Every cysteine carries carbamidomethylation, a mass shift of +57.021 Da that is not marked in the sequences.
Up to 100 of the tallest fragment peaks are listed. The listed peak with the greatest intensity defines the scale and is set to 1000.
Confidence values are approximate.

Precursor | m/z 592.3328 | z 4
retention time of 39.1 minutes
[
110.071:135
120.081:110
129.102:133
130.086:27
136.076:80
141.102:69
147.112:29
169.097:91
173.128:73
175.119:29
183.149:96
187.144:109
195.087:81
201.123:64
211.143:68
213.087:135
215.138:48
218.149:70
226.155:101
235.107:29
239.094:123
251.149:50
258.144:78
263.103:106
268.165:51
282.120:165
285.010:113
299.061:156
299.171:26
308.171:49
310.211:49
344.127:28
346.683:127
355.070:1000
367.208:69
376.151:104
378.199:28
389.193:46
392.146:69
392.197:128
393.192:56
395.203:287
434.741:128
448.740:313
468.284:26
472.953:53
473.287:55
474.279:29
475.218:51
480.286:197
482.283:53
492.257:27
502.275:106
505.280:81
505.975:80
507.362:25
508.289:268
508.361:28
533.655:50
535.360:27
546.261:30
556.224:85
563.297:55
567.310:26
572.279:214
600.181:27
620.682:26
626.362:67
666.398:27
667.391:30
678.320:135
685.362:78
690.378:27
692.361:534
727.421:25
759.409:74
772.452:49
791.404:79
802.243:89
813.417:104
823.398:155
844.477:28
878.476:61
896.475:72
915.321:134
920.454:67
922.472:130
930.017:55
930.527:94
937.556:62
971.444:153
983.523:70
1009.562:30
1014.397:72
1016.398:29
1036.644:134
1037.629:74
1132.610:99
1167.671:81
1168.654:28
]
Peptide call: LSGHIPPGHIPKPIVMPDYVAK
Estimated probability: 99%
Lower-ranked matches: none
Mods: none
Share of listed intensity explained: 43%
Protein: MARVEL domain-containing protein 2 (MARVELD2, Q8N4S9)
Protein positions: 424-445
Organism: Homo sapiens
Order not fixed by the main ion series: L1-S2, P6-G8, P11-K12, P13-I14, P17-D18, Y19-V20
Ions assigned: 692.36 is y6, 448.74 is b9²⁺, 395.20 is b4, 508.29 is b5, 480.29 is y4, 282.12 is internal SGH, 823.40 is y7, 110.07 is immonium H, 129.10 is y1-H2O, 922.47 is y8, 346.68 is y6²⁺, 502.28 is internal PPGHI, 376.15 is internal PDY, 1132.61 is y10, 930.53 is y17²⁺ iso1, 505.28 is b10²⁺, 136.08 is immonium Y, 258.14 is b3, 759.41 is b8, 173.13 is a2, 896.48 is b9, 218.15 is y2, 367.21 is a4, 201.12 is b2, 878.48 is b9-H2O, 930.02 is y17²⁺, 482.28 is b14³⁺, 475.22 is internal PDYV, 772.45 is b15²⁺, 310.21 is internal PIV, 308.17 is internal GHI, 389.19 is internal PPGH, 1009.56 is b10, 147.11 is y1, 344.13 is internal MPD, 130.09 is y1-NH3, 535.36 is internal PKPIV, 666.40 is internal PKPIVM, 727.42 is y13-NH3²⁺

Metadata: In terms of species, the sample is from Homo sapiens. Precursor fragmentation: HCD.